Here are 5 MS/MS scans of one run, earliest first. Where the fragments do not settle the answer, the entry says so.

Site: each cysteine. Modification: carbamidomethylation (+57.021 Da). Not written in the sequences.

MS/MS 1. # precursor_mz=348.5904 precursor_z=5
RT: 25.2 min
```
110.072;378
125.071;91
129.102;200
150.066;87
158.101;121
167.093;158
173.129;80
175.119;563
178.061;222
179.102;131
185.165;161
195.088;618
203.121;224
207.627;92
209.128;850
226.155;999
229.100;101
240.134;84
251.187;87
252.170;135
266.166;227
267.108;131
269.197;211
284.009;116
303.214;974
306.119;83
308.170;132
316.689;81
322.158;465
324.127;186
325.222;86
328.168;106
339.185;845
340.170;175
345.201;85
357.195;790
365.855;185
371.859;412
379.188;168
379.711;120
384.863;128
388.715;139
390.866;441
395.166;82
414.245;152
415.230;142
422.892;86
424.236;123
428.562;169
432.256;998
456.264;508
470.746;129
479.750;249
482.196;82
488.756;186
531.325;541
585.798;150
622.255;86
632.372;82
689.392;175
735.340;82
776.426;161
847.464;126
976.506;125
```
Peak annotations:
  432.256 y4+
  531.325 y5+ +V
  266.166 y5++
  632.372 y6+ +T
  316.689 y6++
  689.392 y7+ +G
  345.201 y7++
  776.426 y8+ +S
  388.715 y8++
  847.464 y9+ +A
  424.236 y9++
  976.506 y10+ +E
  488.756 y10++
  371.859 y11+++ +H
  585.798 y12++ +G
  390.866 y12+++
  428.562 y13+++ +L
  226.155 b2+ +KP
  357.195 b3+ +M
  179.102 b3++
  456.264 b4+ +V
  414.245 y4-H2O+
  207.627 y4-H2O++
  308.170 y6-NH3++
  379.711 y8-H2O++
  415.230 y9-H2O++
  479.750 y10-H2O++
  209.128 b2-NH3+
  339.185 b3-H2O+
  340.170 b3-NH3+
  110.072 immonium H
Sequence: KPMVLGHEASGTVEKVG, 99%
Calculated mass: 1737.9084 Da; Protein: Sorbitol dehydrogenase (SORD, Q00796); Position in protein: 64-80; Organism: Homo sapiens; Neutral mass: 1737.916 Da

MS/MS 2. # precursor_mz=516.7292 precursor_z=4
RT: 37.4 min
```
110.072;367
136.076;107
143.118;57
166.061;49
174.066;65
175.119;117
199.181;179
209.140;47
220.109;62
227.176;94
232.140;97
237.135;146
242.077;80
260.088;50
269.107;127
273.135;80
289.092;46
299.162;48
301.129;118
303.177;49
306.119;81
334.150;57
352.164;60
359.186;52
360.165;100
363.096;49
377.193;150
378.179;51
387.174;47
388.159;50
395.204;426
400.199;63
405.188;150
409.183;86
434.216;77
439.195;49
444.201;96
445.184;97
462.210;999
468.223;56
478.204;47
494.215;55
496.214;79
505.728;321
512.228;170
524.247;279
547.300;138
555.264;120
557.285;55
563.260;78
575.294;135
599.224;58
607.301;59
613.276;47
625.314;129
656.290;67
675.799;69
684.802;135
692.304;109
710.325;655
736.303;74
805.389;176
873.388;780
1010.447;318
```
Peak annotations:
  175.119 y1+ +R
  232.140 y2+ +G
  395.204 y3+ +Y
  524.247 y4+ +E
  710.325 y5+ +W
  873.388 y6+ +Y
  1010.447 y7+ +H
  505.728 y7++
  555.264 y8++ +V
  656.290 y10++ +SD
  684.802 y11++ +G
  478.204 b9++
  377.193 y3-H2O+
  378.179 y3-NH3+
  675.799 y11-H2O++
  405.188 b4-H2O+
  512.228 prec-H2O++++
  209.140 VH-CO internal
  237.135 VH internal
  242.077 GSD-H2O internal
  260.088 GSD internal
  273.135 HY-CO internal
  301.129 HY internal
  352.164 DVH internal
  400.199 VHY internal
  439.195 SDVH internal
  110.072 immonium H
  136.076 immonium Y
Sequence: (ac)-HSVGICGSDVHYWEYGR, 99%
Calculated mass: 2062.8956 Da; Protein: Sorbitol dehydrogenase (SORD, Q00796); Position in protein: 40-56; Organism: Homo sapiens; Neutral mass: 2062.888 Da

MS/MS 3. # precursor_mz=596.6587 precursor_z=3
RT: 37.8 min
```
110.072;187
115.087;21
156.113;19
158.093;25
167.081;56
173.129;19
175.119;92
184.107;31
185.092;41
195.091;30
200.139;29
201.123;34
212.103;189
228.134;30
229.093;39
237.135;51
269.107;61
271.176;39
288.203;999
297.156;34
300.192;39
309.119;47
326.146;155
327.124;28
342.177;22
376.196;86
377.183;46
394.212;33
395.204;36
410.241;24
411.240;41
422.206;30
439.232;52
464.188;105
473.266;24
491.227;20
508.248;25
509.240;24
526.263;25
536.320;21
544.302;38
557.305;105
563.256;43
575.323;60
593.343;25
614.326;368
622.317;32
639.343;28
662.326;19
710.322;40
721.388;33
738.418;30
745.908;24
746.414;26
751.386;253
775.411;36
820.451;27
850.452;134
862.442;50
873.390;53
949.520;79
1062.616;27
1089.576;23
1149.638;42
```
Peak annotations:
  175.119 y1+ +R
  288.203 y2+ +L
  557.305 y5+ +PGD
  614.326 y6+ +G
  751.386 y7+ +H
  376.196 y7++
  850.452 y8+ +V
  949.520 y9+ +V
  1062.616 y10+ +L
  1149.638 y11+ +S
  575.323 y11++
  200.139 b2+ +AK
  411.240 b4+ +PN
  526.263 b5+ +N(deam)
  639.343 b6+ +L
  158.093 y1-NH3+
  271.176 y2-NH3+
  394.212 b4-NH3+
  508.248 b5-H2O+
  509.240 b5-NH3+
  622.317 b6-NH3+
  173.129 LS-CO internal
  184.107 PN-CO internal
  201.123 LS internal
  212.103 PN internal
  237.135 VH internal
  300.192 SLV internal
  110.072 immonium H
Sequence: AKPNN(deam)LSLVVHGPGDLR, 60%; else AKPN(deam)NLSLVVHGPGDLR, 30%
Same sequence; the site is what is uncertain.
Protein: Sorbitol dehydrogenase (SORD, Q00796); Position in protein: 5-21; Organism: Homo sapiens; Neutral mass: 1786.954 Da

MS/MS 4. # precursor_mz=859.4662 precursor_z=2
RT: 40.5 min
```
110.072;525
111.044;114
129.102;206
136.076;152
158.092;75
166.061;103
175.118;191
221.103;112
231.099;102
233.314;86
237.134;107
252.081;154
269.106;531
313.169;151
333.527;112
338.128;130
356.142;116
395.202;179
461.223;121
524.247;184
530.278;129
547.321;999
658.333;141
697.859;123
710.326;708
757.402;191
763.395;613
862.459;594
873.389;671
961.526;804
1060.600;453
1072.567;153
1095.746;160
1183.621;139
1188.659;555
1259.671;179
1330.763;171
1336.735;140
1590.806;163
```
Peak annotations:
  175.118 y1+ +R
  547.321 y5+
  763.395 y7+ +TD
  862.459 y8+ +V
  961.526 y9+ +V
  1060.600 y10+ +V
  1188.659 y11+ +Q
  530.278 b6+
  658.333 b7+ +Q
  757.402 b8+ +V
  158.092 y1-NH3+
  313.169 b3-H2O+
Sequence: KAMGAAQVVVTDLSATR, 99%
Calculated mass: 1716.9193 Da; Protein: Sorbitol dehydrogenase (SORD, Q00796); Position in protein: 193-209; Organism: Homo sapiens; Neutral mass: 1716.918 Da

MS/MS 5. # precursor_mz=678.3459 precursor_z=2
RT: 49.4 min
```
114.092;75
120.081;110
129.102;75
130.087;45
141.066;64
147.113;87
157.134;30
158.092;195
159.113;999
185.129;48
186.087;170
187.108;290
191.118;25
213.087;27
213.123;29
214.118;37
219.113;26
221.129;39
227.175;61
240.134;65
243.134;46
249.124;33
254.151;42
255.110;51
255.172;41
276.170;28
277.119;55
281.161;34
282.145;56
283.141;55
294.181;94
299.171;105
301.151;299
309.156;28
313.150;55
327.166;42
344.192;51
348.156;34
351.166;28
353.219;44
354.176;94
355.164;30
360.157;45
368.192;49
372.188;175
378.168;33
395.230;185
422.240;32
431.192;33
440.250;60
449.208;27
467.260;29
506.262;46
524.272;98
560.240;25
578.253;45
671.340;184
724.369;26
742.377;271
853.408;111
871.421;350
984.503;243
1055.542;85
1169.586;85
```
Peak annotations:
  147.113 y1+ +K
  294.181 y2+ +F
  395.230 y3+ +T
  524.272 y4+ +E
  671.340 y5+ +F
  742.377 y6+ +A
  871.421 y7+ +E
  984.503 y8+ +L
  1055.542 y9+ +A
  301.151 b2+ +(carb)-EK
  372.188 b3+ +A
  129.102 y1-H2O+
  130.087 y1-NH3+
  276.170 y2-H2O+
  506.262 y4-H2O+
  327.166 y5-H2O++
  724.369 y6-H2O+
  853.408 y7-H2O+
  283.141 b2-H2O+
  354.176 b3-H2O+
  355.164 b3-NH3+
  467.260 b4-H2O+
  344.192 a3+
  157.134 AL-CO internal
  185.129 AL internal
  191.118 AF-CO internal
  219.113 AF internal
  221.129 TF-CO internal
  243.134 LE internal
  249.124 TF internal
  277.119 FE internal
  348.156 EAF internal
  360.157 FET-H2O internal
  378.168 FET internal
  120.081 immonium F
Sequence: (carb)-EKALEAFETFK, 95%
Calculated mass: 1354.6769 Da; Protein: Sorbitol dehydrogenase (SORD, Q00796); Position in protein: 329-339; Organism: Homo sapiens; Neutral mass: 1354.677 Da

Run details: The sample was sourced from Homo sapiens. Fragmentation = HCD.